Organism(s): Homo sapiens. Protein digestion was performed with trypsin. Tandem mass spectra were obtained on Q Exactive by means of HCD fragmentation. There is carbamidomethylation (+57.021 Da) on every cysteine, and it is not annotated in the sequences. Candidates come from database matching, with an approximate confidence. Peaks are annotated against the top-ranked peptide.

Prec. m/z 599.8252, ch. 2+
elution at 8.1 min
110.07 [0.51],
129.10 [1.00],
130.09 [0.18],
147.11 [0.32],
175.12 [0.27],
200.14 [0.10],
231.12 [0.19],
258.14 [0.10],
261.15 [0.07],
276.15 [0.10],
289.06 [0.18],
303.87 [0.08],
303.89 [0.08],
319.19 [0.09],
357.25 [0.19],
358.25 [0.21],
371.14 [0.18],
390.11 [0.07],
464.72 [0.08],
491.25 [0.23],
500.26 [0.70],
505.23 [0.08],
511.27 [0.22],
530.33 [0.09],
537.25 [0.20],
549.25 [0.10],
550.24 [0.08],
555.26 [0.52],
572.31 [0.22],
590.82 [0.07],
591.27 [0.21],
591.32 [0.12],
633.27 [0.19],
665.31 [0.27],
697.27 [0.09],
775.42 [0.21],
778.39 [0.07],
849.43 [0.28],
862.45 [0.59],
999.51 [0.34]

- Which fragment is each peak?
  y(1) = 147.11, y(2) = 276.15, y(5) = 549.25, y(7) = 775.42, y(8) = 862.45, y(9) = 999.51, y(9)^2 = 500.26, b(2) = 200.14, y(1)-H2O = 129.10, y(1)-NH3 = 130.09, y(2)-H2O = 258.14, y(9)-H2O^2 = 491.25, b(3)-H2O = 319.19, precursor-H2O^2 = 590.82, imm H = 110.07

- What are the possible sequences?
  {"AKHSLLSGEEK": "high"}

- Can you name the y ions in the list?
  y1, y2, y5, y7, y8 and y9.

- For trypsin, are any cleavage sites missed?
  1, after K2.

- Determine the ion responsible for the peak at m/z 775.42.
  It is y(7) at m/z 775.42: the last 7 residues (LLSGEEK), charge 1+.

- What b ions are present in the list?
  b2.